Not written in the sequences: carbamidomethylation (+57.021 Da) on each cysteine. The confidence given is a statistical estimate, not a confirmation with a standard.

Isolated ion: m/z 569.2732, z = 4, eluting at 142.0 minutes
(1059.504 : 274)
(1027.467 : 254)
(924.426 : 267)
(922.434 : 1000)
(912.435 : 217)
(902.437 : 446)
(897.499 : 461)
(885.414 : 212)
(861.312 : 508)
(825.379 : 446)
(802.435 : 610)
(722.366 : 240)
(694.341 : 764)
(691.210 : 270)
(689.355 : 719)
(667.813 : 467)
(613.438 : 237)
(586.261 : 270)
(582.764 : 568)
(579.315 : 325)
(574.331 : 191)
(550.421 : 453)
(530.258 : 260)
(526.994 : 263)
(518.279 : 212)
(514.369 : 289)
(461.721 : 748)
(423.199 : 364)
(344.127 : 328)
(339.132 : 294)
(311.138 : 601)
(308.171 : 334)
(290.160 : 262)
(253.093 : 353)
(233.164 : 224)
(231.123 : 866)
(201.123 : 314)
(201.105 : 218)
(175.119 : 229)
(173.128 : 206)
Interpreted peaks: 579.32 -> y5, 290.16 -> y5^2+, 694.34 -> y6, 825.38 -> y7, 922.43 -> y8, 461.72 -> y8^2+, 1059.50 -> y9, 530.26 -> y9^2+, 308.17 -> b3, 423.20 -> b4, 586.26 -> b5, 861.31 -> b7, 667.81 -> b11-H2O^2+, 344.13 -> PMD internal
Ranked matches:
1. GLHDYCDIIKHPMDMSTIK | 99%
Elemental formula: C98H156N26O30S3 | Bond coverage: 9 of 18 | Protein match: Bromodomain-containing protein 4 (BRD4, O60885) | Residues: 386-404 | Observed mass: 2273.064 Da

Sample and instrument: The origin of the sample is Homo sapiens. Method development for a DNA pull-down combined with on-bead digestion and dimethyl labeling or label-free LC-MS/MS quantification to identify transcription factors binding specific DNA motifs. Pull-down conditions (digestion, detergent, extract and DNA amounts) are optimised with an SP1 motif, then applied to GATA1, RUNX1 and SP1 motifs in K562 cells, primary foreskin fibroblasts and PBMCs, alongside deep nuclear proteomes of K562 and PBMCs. Experimental condition: strain: K562; treatment: none (nuclear proteome); extract: nuclear extract, FASP digest; method: label-free, UPS2 spike-in. For these spectra the fragmentation method was HCD.